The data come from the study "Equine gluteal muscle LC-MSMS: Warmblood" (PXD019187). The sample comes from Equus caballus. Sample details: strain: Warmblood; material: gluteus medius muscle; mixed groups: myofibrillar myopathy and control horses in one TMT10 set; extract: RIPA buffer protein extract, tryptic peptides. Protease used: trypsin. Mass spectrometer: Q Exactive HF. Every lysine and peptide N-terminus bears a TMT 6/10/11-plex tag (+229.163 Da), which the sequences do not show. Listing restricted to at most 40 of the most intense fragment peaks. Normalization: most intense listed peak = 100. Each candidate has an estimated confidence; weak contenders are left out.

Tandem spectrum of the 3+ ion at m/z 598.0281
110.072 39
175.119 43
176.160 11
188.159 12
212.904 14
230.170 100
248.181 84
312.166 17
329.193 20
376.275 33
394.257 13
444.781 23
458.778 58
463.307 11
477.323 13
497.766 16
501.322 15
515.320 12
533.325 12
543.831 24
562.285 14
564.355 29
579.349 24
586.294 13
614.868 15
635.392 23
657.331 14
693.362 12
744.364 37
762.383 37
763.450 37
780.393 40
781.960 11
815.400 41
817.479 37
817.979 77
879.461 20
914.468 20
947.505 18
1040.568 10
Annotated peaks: 376.275 = y1 +K, 477.323 = y2 +T, 564.355 = y3 +S, 635.392 = y4 +A, 763.450 = y6 +GA, 394.257 = b3++ +AKE, 458.778 = b4++ +E, 515.320 = b5++ +I, 543.831 = b6++ +G, 579.349 = b7++ +A, 614.868 = b8++ +A, 230.170 = intact tag
Candidates:
  AKEEIGAASTK [firm, 99%]
Molecular formula: C70[13C]12H141N16[15N]3O24 | Monoisotopic mass: 1791.0710 Da | Matched intensity: 35% | Bond coverage: 8 of 10 | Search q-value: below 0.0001 | Source protein: Triadin (TRDN, A0A9L0SGU7) | Protein positions: 425-435 | Measured neutral mass: 1791.062 Da